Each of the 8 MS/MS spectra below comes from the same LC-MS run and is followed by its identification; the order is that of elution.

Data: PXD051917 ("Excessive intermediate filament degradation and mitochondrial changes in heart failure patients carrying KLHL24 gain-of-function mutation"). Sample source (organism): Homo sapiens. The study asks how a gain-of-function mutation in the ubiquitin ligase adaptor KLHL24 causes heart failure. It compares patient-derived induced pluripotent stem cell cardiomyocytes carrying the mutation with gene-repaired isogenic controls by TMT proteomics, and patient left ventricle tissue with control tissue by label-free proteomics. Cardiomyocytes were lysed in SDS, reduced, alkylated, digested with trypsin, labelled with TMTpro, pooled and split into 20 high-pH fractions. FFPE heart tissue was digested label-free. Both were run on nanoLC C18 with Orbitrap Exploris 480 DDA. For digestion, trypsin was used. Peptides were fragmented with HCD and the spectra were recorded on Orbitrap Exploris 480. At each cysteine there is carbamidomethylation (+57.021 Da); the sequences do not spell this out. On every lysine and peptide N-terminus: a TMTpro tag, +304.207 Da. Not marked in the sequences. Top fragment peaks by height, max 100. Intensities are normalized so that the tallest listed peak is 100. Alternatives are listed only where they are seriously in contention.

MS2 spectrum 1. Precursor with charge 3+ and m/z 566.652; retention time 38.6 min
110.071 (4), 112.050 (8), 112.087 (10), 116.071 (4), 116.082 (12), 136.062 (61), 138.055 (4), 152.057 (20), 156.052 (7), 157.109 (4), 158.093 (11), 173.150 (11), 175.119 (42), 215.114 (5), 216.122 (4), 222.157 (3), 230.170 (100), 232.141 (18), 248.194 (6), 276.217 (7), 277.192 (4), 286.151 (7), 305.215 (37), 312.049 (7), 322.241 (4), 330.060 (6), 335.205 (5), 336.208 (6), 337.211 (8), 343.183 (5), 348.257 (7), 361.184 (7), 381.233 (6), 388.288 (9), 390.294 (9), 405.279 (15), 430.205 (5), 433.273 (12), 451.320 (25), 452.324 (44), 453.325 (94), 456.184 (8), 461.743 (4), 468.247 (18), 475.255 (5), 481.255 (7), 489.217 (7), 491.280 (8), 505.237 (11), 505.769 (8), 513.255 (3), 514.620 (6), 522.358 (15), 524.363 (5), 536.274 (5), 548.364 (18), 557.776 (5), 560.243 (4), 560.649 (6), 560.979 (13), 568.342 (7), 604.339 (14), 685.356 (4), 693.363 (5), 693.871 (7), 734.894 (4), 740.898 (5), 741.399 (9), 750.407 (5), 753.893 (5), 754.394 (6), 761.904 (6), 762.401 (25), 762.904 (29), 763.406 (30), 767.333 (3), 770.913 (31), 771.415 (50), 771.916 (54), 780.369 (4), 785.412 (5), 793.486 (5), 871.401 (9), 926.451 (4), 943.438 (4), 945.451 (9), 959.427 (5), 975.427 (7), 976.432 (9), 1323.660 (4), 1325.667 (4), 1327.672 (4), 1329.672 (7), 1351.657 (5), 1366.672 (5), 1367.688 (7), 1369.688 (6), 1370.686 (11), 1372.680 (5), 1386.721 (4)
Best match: ADREEGKER - strong, 90%
Peaks accounted for: y1 = 175.119 | y4 = 793.486 | y7^2 = 604.339 | b2 = 491.280 | y1-H2O = 157.109 | y1-NH3 = 158.093 | y2-H2O = 286.151 | b6-NH3 = 945.451 | b8-NH3^2 = 753.893 | a1 = 348.257 | parent-H2O^3 = 560.649 | parent-NH3^3 = 560.979 | immonium R-NH3 = 112.087 | tag ion = 305.215 | b8-NH3^2 iso1 = 754.394

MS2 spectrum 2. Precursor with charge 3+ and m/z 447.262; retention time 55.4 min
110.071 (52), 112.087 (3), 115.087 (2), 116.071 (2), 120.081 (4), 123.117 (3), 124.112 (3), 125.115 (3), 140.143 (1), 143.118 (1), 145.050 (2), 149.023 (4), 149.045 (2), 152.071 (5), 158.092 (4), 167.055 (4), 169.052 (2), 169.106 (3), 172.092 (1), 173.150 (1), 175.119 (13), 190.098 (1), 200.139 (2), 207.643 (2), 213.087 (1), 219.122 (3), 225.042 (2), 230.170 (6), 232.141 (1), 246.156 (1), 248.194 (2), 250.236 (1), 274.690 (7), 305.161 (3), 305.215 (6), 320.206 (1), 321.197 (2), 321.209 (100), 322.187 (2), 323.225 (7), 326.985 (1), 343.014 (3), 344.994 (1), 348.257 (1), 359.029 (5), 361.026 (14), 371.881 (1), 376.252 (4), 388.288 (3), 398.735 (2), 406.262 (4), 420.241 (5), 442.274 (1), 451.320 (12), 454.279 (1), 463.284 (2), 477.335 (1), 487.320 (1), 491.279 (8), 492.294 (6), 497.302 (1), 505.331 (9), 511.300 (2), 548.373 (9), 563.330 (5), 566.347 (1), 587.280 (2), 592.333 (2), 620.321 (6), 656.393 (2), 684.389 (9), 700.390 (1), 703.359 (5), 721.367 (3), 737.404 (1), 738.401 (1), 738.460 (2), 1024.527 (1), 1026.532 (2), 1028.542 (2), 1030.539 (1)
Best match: DAETAPK - strong, 90%
Peaks accounted for: y1 = 451.320 | y2 = 548.373 | y2^2 = 274.690 | b1 = 420.241 | b2 = 491.279 | b3 = 620.321 | b4 = 721.367 | b4-H2O = 703.359 | a2 = 463.284 | tag ion = 305.215

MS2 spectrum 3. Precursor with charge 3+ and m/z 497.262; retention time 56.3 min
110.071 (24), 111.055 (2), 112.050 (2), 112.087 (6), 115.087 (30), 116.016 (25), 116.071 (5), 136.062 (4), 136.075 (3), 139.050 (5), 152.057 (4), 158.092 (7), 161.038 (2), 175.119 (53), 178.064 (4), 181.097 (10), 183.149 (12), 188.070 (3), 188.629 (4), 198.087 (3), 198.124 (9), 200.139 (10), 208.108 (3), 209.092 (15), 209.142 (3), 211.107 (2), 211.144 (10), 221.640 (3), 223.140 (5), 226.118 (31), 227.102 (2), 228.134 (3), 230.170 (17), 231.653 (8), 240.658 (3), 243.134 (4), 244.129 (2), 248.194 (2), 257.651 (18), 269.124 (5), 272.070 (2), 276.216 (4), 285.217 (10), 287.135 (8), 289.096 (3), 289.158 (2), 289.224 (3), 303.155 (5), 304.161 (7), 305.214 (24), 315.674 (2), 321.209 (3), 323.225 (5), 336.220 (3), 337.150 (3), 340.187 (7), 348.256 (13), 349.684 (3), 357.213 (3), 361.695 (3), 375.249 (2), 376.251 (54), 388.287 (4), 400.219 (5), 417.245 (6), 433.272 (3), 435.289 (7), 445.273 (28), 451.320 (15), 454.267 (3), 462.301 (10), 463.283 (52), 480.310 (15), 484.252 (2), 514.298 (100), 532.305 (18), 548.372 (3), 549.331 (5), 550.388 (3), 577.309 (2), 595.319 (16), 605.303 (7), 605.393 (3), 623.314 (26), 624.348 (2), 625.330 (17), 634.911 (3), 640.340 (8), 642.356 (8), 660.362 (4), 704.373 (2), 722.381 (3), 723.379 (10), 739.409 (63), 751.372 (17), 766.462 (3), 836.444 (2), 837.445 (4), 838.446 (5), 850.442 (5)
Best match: ASCQPQPLER - very strong, 99%
Peaks accounted for: y1 = 175.119 | y2 = 304.161 | y3 = 417.245 | y4 = 514.298 | y4^2 = 257.651 | y5 = 642.356 | y6 = 739.409 | b1 = 376.251 | b2 = 463.283 | b3 = 623.314 | b4 = 751.372 | y1-NH3 = 158.092 | y2-NH3 = 287.135 | y3-NH3 = 400.219 | y5-H2O = 624.348 | y5-NH3 = 625.330 | y6-NH3 = 722.381 | y6-NH3^2 = 361.695 | y7-NH3 = 850.442 | b2-H2O = 445.273 | b3-H2O = 605.303 | a1 = 348.256 | a2 = 435.289 | a3 = 595.319 | a4 = 723.379 | PL-CO internal = 183.149 | QP-CO internal = 198.124 | PL internal = 211.144 | QP internal = 226.118 | LE internal = 243.134 | CQ internal = 289.096 | PLE internal = 340.187 | immonium R-NH3 = 112.087 | tag ion = 305.214

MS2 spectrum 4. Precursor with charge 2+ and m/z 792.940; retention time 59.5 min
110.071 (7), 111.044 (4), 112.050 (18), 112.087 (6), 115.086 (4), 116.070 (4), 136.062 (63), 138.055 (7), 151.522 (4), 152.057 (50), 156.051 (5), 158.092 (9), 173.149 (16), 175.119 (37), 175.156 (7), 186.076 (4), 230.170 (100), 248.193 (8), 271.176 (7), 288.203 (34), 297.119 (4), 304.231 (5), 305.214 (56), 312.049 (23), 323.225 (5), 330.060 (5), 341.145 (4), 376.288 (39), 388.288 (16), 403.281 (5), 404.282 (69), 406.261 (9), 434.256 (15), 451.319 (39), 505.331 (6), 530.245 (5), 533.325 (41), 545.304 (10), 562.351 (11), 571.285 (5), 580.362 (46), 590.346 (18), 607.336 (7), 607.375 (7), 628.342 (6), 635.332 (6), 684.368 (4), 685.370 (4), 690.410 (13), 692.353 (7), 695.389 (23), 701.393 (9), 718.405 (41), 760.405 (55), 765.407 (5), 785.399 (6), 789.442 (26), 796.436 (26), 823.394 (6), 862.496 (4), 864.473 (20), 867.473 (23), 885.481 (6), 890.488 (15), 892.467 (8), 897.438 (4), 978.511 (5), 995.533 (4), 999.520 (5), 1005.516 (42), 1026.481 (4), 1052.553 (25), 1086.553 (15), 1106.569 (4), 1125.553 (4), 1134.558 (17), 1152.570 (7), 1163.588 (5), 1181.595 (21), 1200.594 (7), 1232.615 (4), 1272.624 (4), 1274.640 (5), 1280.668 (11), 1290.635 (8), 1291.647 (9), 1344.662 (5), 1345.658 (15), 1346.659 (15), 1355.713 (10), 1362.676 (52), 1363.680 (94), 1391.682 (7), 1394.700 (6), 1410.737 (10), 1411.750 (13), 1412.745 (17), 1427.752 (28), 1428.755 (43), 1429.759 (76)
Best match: VEGQATDEK - very strong, 99%
Peaks accounted for: y1 = 451.319 | y2 = 580.362 | y3 = 695.389 | y4 = 796.436 | y5 = 867.473 | y6 = 995.533 | y7 = 1052.553 | y8 = 1181.595 | b1 = 404.282 | b2 = 533.325 | b3 = 590.346 | b4 = 718.405 | b5 = 789.442 | b6 = 890.488 | b7 = 1005.516 | b8 = 1134.558 | y6-NH3 = 978.511 | y8-H2O = 1163.588 | a1 = 376.288 | a2 = 505.331 | a3 = 562.351 | a4 = 690.410 | a6 = 862.496 | a8 = 1106.569 | tag ion = 305.214

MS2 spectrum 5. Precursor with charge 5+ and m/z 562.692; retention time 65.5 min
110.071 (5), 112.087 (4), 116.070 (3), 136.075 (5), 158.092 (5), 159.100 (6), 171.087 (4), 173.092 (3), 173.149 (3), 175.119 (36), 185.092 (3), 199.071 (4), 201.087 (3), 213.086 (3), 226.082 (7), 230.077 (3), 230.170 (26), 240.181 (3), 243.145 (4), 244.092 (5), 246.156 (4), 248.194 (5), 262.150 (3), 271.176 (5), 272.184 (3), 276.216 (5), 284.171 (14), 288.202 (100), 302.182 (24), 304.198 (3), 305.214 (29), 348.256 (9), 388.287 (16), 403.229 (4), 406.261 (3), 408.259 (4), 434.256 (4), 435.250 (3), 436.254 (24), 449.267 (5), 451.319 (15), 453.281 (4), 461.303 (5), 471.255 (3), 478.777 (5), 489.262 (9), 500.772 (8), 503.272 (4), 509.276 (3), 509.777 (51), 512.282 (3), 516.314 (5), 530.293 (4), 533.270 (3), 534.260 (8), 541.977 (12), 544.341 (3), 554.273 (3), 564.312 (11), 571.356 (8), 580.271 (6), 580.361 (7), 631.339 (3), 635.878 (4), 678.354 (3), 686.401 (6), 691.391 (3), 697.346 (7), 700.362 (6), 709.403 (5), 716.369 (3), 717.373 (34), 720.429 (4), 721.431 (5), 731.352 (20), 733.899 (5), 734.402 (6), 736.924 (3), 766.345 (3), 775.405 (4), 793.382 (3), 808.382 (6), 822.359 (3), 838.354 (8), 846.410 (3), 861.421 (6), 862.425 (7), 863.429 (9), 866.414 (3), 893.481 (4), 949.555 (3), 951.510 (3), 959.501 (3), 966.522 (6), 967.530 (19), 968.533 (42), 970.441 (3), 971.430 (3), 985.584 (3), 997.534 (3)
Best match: MQNDTAENETTEKEEK - strong, 90%
Peaks accounted for: y1 = 451.319 | y2 = 580.361 | y3 = 709.403 | y4^2 = 571.356 | y5^2 = 635.878 | y6^2 = 686.401 | y7^2 = 736.924 | b1 = 436.254 | b2 = 564.312 | b3 = 678.354 | b4 = 793.382 | y3-H2O = 691.391 | a1 = 408.259 | tag ion = 305.214

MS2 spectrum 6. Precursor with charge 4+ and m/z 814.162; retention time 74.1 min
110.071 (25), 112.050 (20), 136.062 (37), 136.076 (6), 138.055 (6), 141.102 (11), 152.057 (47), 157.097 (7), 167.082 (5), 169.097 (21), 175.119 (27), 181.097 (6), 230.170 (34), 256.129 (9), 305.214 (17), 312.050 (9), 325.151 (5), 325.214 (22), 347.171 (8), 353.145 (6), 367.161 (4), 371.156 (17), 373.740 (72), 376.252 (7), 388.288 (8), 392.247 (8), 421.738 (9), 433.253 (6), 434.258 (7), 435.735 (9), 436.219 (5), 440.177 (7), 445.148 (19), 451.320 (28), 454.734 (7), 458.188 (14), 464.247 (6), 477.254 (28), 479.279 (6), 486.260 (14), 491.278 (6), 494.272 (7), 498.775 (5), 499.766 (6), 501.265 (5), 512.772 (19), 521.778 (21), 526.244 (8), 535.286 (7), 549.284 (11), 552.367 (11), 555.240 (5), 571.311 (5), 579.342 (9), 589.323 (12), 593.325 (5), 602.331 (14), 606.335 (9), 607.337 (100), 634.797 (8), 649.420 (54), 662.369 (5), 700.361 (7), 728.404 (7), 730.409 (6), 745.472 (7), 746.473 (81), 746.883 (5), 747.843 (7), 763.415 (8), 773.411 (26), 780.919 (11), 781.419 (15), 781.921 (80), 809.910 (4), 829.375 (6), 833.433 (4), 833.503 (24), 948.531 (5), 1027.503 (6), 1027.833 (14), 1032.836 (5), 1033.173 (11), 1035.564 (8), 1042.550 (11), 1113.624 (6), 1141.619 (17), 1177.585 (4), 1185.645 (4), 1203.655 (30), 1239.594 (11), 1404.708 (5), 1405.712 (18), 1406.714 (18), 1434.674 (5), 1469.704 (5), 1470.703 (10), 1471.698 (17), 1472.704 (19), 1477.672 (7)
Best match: EDITHTYKYPEGSSEEREAFTR - strong, 90%
Peaks accounted for: y1 = 175.119 | y4 = 494.272 | y7^2 = 454.734 | y11^2 = 634.797 | y13^2 = 747.843 | y14^2 = 829.375 | y17^2 = 1177.585 | b1 = 434.258 | b2 = 549.284 | b3 = 662.369 | b4 = 763.415 | b6^2 = 501.265 | parent-NH3^4 = 809.910 | immonium H = 110.071 | immonium Y = 136.076 | tag ion = 305.214

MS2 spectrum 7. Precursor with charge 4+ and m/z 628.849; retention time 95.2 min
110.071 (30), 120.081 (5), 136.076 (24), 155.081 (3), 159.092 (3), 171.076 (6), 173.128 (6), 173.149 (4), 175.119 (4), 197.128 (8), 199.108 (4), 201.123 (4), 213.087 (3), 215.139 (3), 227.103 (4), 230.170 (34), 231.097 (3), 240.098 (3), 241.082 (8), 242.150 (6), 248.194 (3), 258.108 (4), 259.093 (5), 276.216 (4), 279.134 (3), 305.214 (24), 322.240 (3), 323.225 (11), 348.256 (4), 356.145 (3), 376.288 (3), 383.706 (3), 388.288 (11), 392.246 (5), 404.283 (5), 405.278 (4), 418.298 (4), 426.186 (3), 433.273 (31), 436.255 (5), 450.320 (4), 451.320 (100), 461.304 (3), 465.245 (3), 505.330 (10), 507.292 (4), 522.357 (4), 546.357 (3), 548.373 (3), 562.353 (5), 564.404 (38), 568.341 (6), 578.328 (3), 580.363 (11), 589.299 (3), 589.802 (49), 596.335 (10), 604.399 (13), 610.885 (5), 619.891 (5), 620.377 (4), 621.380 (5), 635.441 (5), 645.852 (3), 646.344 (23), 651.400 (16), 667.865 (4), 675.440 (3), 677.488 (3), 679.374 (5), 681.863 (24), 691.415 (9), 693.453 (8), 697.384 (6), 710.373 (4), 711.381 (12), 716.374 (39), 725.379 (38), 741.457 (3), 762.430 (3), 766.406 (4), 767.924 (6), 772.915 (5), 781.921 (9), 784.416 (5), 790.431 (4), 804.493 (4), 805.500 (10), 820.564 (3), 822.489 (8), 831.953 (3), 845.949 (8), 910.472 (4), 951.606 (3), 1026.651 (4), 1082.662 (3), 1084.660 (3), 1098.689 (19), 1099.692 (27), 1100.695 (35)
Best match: VASERDTDIASLQEELK - very strong, 99%
Peaks accounted for: y1 = 451.320 | y2 = 564.404 | y3 = 693.453 | y4 = 822.489 | b1 = 404.283 | b3 = 562.353 | b8^2 = 589.802 | b9^2 = 646.344 | b10^2 = 681.863 | b11^2 = 725.379 | b12^2 = 781.921 | b13^2 = 845.949 | b14^2 = 910.472 | y3-H2O = 675.440 | b11-H2O^2 = 716.374 | b12-H2O^2 = 772.915 | a1 = 376.288 | tag ion = 305.214

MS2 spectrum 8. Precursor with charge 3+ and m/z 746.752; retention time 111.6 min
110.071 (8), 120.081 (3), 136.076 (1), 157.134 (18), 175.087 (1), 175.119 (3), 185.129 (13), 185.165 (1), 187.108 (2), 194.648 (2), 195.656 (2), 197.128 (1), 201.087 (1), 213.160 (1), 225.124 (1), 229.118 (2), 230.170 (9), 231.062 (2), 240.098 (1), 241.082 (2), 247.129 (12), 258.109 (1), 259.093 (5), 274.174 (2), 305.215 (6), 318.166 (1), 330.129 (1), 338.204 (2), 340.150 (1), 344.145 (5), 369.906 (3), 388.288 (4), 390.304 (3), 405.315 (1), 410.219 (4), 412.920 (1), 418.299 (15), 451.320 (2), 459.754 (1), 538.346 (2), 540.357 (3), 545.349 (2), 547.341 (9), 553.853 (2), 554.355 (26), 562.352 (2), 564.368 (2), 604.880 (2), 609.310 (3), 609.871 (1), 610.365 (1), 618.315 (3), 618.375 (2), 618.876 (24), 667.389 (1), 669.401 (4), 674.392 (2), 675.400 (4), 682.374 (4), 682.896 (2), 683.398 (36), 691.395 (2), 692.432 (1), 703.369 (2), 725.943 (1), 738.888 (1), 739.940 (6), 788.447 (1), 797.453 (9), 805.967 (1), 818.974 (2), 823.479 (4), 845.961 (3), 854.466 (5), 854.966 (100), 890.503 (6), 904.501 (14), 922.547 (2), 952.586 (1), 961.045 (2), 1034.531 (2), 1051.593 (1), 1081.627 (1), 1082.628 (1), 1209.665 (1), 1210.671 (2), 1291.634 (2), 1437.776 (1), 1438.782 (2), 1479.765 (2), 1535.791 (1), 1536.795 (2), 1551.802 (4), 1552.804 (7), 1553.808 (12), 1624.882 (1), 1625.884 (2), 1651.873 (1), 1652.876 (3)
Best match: IEQKEELDDVIALD - very strong, 99%
Peaks accounted for: y2 = 247.129 | y3 = 318.166 | b1 = 418.299 | b2 = 547.341 | b3 = 675.400 | b4^2 = 554.355 | b5^2 = 618.876 | b6^2 = 683.398 | b7^2 = 739.940 | b8^2 = 797.453 | b9^2 = 854.966 | b10^2 = 904.501 | b11^2 = 961.045 | y2-H2O = 229.118 | b4-H2O^2 = 545.349 | b5-H2O^2 = 609.871 | b5-NH3^2 = 610.365 | b6-H2O^2 = 674.392 | b8-H2O^2 = 788.447 | b9-H2O^2 = 845.961 | a1 = 390.304 | IA-CO internal = 157.134 | IA internal = 185.129 | VI-CO internal = 185.165 | VI internal = 213.160 | DD internal = 231.062 | EQ-H2O internal = 240.098 | EE-H2O internal = 241.082 | EQ internal = 258.109 | EE internal = 259.093 | DDV internal = 330.129 | LDD internal = 344.145 | KE internal = 562.352 | KEE internal = 691.395 | tag ion = 305.215
Another precursor seems to contribute: TFEHVTSEIGAEEAEEVGVEHLLR (4+), giving y1 = 175.119 | y4 = 538.346 | y5 = 667.389 | b3 = 682.374 | y7 = 823.479 | y8 = 922.547 | y9 = 1051.593